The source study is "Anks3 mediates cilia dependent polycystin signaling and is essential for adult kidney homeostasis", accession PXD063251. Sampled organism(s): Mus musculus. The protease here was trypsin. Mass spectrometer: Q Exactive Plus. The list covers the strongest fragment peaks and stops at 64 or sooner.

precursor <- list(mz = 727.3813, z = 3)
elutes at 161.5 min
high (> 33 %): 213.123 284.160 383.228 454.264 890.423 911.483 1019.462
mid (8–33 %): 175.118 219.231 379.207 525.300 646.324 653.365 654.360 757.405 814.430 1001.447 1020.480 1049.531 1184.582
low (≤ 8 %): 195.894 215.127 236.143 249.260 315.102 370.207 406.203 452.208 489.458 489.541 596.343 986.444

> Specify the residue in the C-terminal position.
K, lysine.

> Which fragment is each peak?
{"757.405": "y_7+", "379.207": "y_7++", "814.430": "y_8+", "911.483": "y_9+", "1184.582": "y_12+", "213.123": "b_2+", "284.160": "b_3+", "383.228": "b_4+", "454.264": "b_5+", "525.300": "b_6+", "596.343": "b_7+", "653.365": "b_8+", "370.207": "y_7-H2O++"}

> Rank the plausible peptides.
(ac)-AVAVAAAGVLMGSEPGPAEELAK (confidence 99%)

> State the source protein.
ATP-dependent RNA helicase DHX8 (Dhx8, A2A4P0), residues 2 to 24.

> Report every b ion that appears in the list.
b2, b3, b4, b5, b6, b7 and b8.

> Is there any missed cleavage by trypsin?
No.